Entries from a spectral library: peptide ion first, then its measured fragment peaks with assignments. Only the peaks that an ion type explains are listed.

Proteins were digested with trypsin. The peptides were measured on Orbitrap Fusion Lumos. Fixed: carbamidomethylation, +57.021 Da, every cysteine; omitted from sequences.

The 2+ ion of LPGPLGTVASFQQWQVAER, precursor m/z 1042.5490
127.086 ... 6.6 (internal PG-CO)
155.081 ... 19.4 (internal PG)
175.119 ... 22.1 (y1+)
183.149 ... 29.3 (a2+)
211.144 ... 13.0 (b2+)
250.154 ... 6.6 (b3-H2O+)
252.134 ... 10.0 (internal PGP)
268.163 ... 15.9 (b3+)
304.162 ... 4.8 (y2+)
337.222 ... 27.0 (a4+)
365.217 ... 27.2 (b4+)
375.197 ... 20.8 (y3+)
422.236 ... 11.7 (internal PGPLG)
450.309 ... 13.6 (a5+)
474.268 ... 14.2 (y4+)
478.303 ... 9.7 (b5+)
523.288 ... 5.0 (internal PGPLGT)
602.325 ... 8.4 (y5+)
618.360 ... 7.2 (b7-H2O+)
788.409 ... 20.0 (y6+)
916.461 ... 17.3 (y7+)
928.973 ... 4.0 (y17-NH3++)
1034.038 ... 3.9 (parent-NH3++)
1044.516 ... 24.6 (y8+)
1191.591 ... 32.2 (y9+)
1278.618 ... 77.6 (y10+)
1332.639 ... 5.5 (y11-NH3+)
1349.656 ... 100.0 (y11+)
1448.728 ... 47.0 (y12+)
1549.781 ... 26.8 (y13+)
1606.793 ... 52.6 (y14+)
1873.949 ... 20.5 (y17+)
1952.997 ... 18.3 (y18-H2O+)
1970.996 ... 34.3 (y18+)
Estimated confidence: secure, 99%

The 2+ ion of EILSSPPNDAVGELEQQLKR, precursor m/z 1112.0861
157.097 ... 1.8 (internal VG)
175.119 ... 6.3 (y1+)
183.112 ... 1.6 (internal LS-H2O)
185.091 ... 1.4 (internal SP)
201.122 ... 1.3 (internal LS)
215.139 ... 11.9 (a2+)
225.123 ... 1.5 (b2-H2O+)
243.134 ... 10.2 (b2+)
303.213 ... 1.2 (y2+)
309.155 ... 2.3 (internal PPN)
327.129 ... 2.2 (internal PND)
338.206 ... 2.8 (b3-H2O+)
356.219 ... 3.2 (b3+)
398.165 ... 2.4 (internal PNDA)
416.297 ... 1.5 (y3+)
424.181 ... 10.2 (internal PPND)
425.241 ... 1.3 (b4-H2O+)
495.223 ... 4.3 (internal PPNDA)
544.358 ... 1.4 (y4+)
594.289 ... 4.4 (internal PPNDAV)
672.415 ... 4.6 (y5+)
801.458 ... 3.9 (y6+)
914.540 ... 6.2 (y7+)
1043.582 ... 3.4 (y8+)
1083.573 ... 1.5 (y9-NH3+)
1100.604 ... 23.7 (y9+)
1199.669 ... 8.9 (y10+)
1270.705 ... 16.4 (y11+)
1385.742 ... 1.8 (y12+)
1499.774 ... 3.2 (y13+)
1596.828 ... 22.8 (y14+)
1676.864 ... 10.4 (y15-NH3+)
1693.883 ... 100.0 (y15+)
Estimated confidence: secure, 99%

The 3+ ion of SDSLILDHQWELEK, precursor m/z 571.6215
110.071 ... 6.9 (H immonium)
129.102 ... 20.3 (y1-H2O+)
130.086 ... 15.5 (y1-NH3+)
147.112 ... 29.2 (y1+)
159.091 ... 6.3 (W immonium)
173.128 ... 29.1 (internal SL-CO)
175.071 ... 44.7 (a2+)
199.180 ... 20.9 (internal LI-CO)
201.123 ... 24.3 (internal SL)
203.066 ... 62.5 (b2+)
227.175 ... 7.2 (internal LI)
253.093 ... 7.6 (internal DH)
258.145 ... 14.7 (y2-H2O+)
272.087 ... 27.3 (b3-H2O+)
276.155 ... 17.7 (y2+)
290.098 ... 20.7 (b3+)
314.206 ... 12.4 (internal SLI)
385.171 ... 9.6 (b4-H2O+)
389.239 ... 15.3 (y3+)
494.234 ... 6.0 (internal LDHQ)
518.281 ... 8.8 (y4+)
704.358 ... 31.7 (y5+)
814.404 ... 6.1 (y6-H2O+)
815.389 ... 5.6 (y6-NH3+)
832.419 ... 22.0 (y6+)
969.477 ... 63.2 (y7+)
1084.502 ... 75.7 (y8+)
1179.573 ... 14.5 (y9-H2O+)
1197.589 ... 100.0 (y9+)
1310.672 ... 87.7 (y10+)
1423.758 ... 24.0 (y11+)
1492.777 ... 9.4 (y12-H2O+)
1510.789 ... 50.3 (y12+)
Estimated confidence: secure, 99%

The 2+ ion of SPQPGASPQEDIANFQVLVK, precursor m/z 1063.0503
101.071 ... 100.0 (Q immonium)
120.080 ... 32.6 (F immonium)
129.102 ... 20.7 (y1-H2O+)
130.086 ... 10.5 (y1-NH3+)
147.112 ... 39.2 (y1+)
155.080 ... 10.7 (internal PG)
157.097 ... 34.7 (a2+)
185.091 ... 27.9 (b2+)
198.123 ... 10.6 (internal PQ-CO)
226.118 ... 55.5 (internal PQ)
228.134 ... 11.3 (internal QV)
246.181 ... 30.3 (y2+)
262.119 ... 10.2 (internal NF)
276.133 ... 21.3 (internal FQ)
285.155 ... 17.6 (a3+)
295.139 ... 51.3 (b3-H2O+)
313.150 ... 83.8 (b3+)
355.161 ... 24.9 (internal PQE)
359.266 ... 34.4 (y3+)
390.179 ... 15.0 (internal NFQ)
458.334 ... 23.3 (y4+)
470.188 ... 31.0 (internal PQED)
538.264 ... 35.3 (b6+)
583.270 ... 15.7 (internal PQEDI)
733.460 ... 21.0 (y6+)
750.900 ... 15.1 (y13++)
847.499 ... 15.2 (y7+)
918.538 ... 46.6 (y8+)
1031.624 ... 16.1 (y9+)
1094.486 ... 13.5 (b11+)
1275.679 ... 13.4 (y11+)
1500.811 ... 89.7 (y13+)
1812.950 ... 87.6 (y17+)
Estimated confidence: secure, 99%

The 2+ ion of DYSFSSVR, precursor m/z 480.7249
120.081 ... 5.4 (F immonium)
136.075 ... 17.0 (Y immonium)
158.092 ... 1.8 (y1-NH3+)
175.119 ... 11.5 (y1+)
207.112 ... 6.2 (internal SF-CO)
217.097 ... 1.0 (internal SF-H2O)
235.107 ... 6.8 (internal SF)
251.102 ... 100.0 (a2+)
257.160 ... 3.1 (y2-NH3+)
261.086 ... 1.3 (b2-H2O+)
274.187 ... 1.7 (y2+)
279.097 ... 10.2 (b2+)
344.191 ... 1.8 (y3-NH3+)
348.118 ... 5.7 (b3-H2O+)
361.219 ... 6.4 (y3+)
366.129 ... 2.0 (b3+)
431.224 ... 1.9 (y4-NH3+)
448.250 ... 28.4 (y4+)
595.319 ... 27.4 (y5+)
664.341 ... 3.0 (y6-H2O+)
682.351 ... 94.7 (y6+)
Estimated confidence: secure, 99%

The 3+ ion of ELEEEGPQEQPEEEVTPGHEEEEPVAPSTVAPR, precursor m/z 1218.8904
102.055 ... 8.1 (a1+)
197.128 ... 10.0 (internal PV)
215.139 ... 15.8 (a2+)
225.123 ... 10.9 (b2-H2O+)
226.118 ... 15.8 (internal PQ)
227.102 ... 5.5 (internal PE)
241.082 ... 20.1 (internal EE-H2O)
243.133 ... 11.9 (b2+)
259.092 ... 23.2 (internal EE)
272.172 ... 10.1 (y2+)
283.140 ... 8.8 (internal GPQ)
338.133 ... 5.4 (internal PEE-H2O)
343.208 ... 9.1 (y3+)
354.166 ... 10.9 (b3-H2O+)
355.161 ... 13.7 (internal PQE)
356.144 ... 10.2 (internal PEE)
370.124 ... 9.3 (internal EEE-H2O)
372.177 ... 11.0 (b3+)
388.134 ... 8.6 (internal EEE)
412.181 ... 17.8 (internal EGPQ)
421.180 ... 5.5 (internal PGHE)
483.215 ... 22.1 (b4-H2O+)
485.188 ... 18.7 (internal PEEE)
501.220 ... 5.7 (b4+)
550.225 ... 6.6 (internal PGHEE)
584.256 ... 10.9 (internal PEEEV)
669.273 ... 10.4 (b6-H2O+)
679.272 ... 7.8 (internal PGHEEE)
685.304 ... 9.3 (internal PEEEVT)
727.409 ... 65.8 (y7+)
798.449 ... 30.5 (y8+)
994.567 ... 100.0 (y10+)
1023.423 ... 5.7 (b9-H2O+)
1123.618 ... 26.2 (y11+)
1243.595 ... 25.3 (y23++)
1252.653 ... 19.5 (y12+)
1381.696 ... 23.2 (y13+)
1510.741 ... 12.9 (y14+)
1647.796 ... 13.2 (y15+)
1704.821 ... 10.1 (y16+)
1801.872 ... 86.4 (y17+)
1902.915 ... 31.8 (y18+)
2260.073 ... 6.4 (y21+)
2468.146 ... 13.3 (y23-H2O+)
2486.159 ... 52.2 (y23+)
2596.201 ... 24.6 (y24-H2O+)
2725.249 ... 8.5 (y25-H2O+)
2968.369 ... 10.7 (y27+)
3025.392 ... 15.3 (y28+)
Estimated confidence: secure, 99%